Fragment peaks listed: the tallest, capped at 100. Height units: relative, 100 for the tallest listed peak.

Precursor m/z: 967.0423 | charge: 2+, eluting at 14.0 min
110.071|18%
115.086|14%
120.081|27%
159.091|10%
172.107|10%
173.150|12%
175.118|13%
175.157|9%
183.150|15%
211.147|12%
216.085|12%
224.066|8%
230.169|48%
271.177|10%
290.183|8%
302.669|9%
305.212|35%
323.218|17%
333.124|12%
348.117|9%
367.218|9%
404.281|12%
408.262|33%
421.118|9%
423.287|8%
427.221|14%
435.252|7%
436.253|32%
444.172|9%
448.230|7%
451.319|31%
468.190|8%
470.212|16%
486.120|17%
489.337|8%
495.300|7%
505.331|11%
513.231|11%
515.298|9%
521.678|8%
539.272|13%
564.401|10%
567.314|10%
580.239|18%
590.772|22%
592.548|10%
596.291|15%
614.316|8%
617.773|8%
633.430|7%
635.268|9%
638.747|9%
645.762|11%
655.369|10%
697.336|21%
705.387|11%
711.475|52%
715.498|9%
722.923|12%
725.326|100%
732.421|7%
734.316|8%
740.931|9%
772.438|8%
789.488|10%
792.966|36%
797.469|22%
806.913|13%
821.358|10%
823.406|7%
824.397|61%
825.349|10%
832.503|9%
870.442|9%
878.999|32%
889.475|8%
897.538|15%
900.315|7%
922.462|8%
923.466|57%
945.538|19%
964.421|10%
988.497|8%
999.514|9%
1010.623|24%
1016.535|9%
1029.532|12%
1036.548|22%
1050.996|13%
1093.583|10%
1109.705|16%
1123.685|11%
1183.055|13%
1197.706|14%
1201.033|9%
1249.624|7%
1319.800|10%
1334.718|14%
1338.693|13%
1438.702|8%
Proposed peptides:
#1 [TMTpro]-MC[Carbamidomethyl]EVVLGEFLK[TMTpro] | almost certain
Molecular formula: C75[13C]14H147N15[15N]4O23S2 | Monoisotopic mass: 1932.0710 Da | Error: -0.5 ppm | Cleavages seen: 10 of 10 | Protein: Protein VAC14 homolog (VAC14, Q08AM6) | Position in protein: 235-245 | Organism: Homo sapiens | Neutral mass: 1932.070 Da | Residues whose order the peaks leave open: none
Annotation: 451.319 = y1 +K[TMTpro], 564.401 = y2 +L, 711.475 = y3 +F, 897.538 = y5 +GE, 1010.623 = y6 +L, 1109.705 = y7 +V, 436.253 = b1 +[TMTpro]-M, 596.291 = b2 +C[Carbamidomethyl], 725.326 = b3 +E, 824.397 = b4 +V, 923.466 = b5 +V, 1036.548 = b6 +L, 1093.583 = b7 +G, 1319.800 = y9-H2O, 408.262 = a1, 697.336 = a3, 120.081 = imm. F, 305.212 = cleaved tag

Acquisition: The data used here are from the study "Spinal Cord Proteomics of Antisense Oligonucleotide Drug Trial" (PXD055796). The analysed material came from Homo sapiens. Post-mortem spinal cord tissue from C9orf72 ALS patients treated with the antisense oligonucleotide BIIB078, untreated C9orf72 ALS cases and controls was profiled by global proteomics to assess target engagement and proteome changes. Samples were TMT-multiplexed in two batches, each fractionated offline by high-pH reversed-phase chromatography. The sample: run type: fraction series; material: spinal cord tissue; extract: high-pH reversed-phase peptide fraction; fraction: 06. Protein cleavage by trypsin. The fragmentation method was HCD, and the measurements were made on Orbitrap Astral.